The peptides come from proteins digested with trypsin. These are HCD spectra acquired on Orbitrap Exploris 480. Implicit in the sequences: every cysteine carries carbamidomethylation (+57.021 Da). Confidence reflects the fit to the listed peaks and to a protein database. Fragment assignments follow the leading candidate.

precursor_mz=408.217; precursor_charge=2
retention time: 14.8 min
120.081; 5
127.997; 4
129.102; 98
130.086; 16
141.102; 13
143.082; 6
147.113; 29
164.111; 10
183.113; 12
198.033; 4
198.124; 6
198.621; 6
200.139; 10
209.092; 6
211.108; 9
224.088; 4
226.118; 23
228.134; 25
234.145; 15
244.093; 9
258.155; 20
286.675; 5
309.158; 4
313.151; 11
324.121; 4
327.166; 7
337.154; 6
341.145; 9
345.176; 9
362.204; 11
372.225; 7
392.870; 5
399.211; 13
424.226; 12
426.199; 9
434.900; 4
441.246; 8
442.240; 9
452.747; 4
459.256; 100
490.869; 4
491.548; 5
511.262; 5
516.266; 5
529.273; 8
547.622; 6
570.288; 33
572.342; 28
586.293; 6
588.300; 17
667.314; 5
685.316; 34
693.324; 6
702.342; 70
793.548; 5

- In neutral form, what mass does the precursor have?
  With 1.00728 as the proton mass, (m/z − 1.00728) × 2 = 814.419 Da.

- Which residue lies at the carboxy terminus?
  The residue is lysine (K).

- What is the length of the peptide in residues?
  Number of residues: 7.

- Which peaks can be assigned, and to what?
  - 147.113: y1+
- 234.145: y2+
- 362.204: y3+
- 459.256: y4+
- 588.300: y5+
- 702.342: y6+
- 228.134: b2+
- 129.102: y1-H2O+
- 130.086: y1-NH3+
- 345.176: y3-NH3+
- 441.246: y4-H2O+
- 570.288: y5-H2O+
- 685.316: y6-NH3+
- 211.108: b2-NH3+
- 200.139: a2+
- 399.211: p-H2O++
- 198.124: int. PQ-CO
- 226.118: int. PQ
- 244.093: int. NE
- 313.151: int. PQS
- 341.145: int. NEP

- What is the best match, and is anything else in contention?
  {"INEPQSK": 0.99}

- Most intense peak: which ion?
  The ion y4+ accounts for m/z 459.256: the last 4 residues (PQSK), charge 1+.

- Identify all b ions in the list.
  b2.